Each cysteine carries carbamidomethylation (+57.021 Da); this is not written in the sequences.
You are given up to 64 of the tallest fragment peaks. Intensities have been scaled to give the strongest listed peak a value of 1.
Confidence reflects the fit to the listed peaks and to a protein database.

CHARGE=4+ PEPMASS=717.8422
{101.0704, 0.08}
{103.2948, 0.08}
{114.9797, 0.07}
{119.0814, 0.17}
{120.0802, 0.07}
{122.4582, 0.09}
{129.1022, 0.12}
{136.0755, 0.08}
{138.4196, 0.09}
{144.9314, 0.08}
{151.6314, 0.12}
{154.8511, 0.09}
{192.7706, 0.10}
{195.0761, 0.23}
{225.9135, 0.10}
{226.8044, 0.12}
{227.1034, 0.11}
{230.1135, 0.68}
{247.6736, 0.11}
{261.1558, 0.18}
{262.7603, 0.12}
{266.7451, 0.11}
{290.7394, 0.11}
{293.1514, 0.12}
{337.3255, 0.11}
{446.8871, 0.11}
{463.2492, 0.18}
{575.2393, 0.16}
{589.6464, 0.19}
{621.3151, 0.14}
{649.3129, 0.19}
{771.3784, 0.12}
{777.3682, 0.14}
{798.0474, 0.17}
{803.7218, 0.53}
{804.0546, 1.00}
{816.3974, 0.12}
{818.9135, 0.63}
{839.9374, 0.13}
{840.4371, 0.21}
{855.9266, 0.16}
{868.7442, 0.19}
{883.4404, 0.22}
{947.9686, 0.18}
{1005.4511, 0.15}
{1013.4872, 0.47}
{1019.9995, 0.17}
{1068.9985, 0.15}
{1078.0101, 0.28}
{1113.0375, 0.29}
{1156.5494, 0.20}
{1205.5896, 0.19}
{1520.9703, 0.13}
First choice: TQETPSAQMEGFLNRKHEWEAHNK [0.90]
Modified residues: none; Calculated monoisotopic mass: 2867.3409 Da; Backbone bonds with an ion: 8 of 23; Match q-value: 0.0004; Taxon: Homo sapiens
Fragment assignments:
804.0546 y20+++ 13C
230.1135 b2
803.7218 y20+++
1013.4872 y16++
1113.0375 y18++
883.4404 y14++
1156.5494 y19++
261.1558 y2
947.9686 y15++
1068.9985 y17-NH3++
771.3784 y19+++
129.1022 y1-H2O
101.0704 immonium Q
120.0802 immonium F

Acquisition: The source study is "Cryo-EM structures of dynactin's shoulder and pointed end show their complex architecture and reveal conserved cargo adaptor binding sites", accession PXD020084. In terms of species, the sample is from Homo sapiens. Sample details: run type: fraction series; material: purified dynactin complex from brain; treatment: BS3 crosslinking; dose: 1.5 mM BS3; time: 2 hours crosslinking at 4 °C; extract: peptide size exclusion crosslink enrichment; fraction: SEC fraction 10. Enzyme used for proteolysis: trypsin. Instrument of acquisition: Orbitrap Fusion Lumos.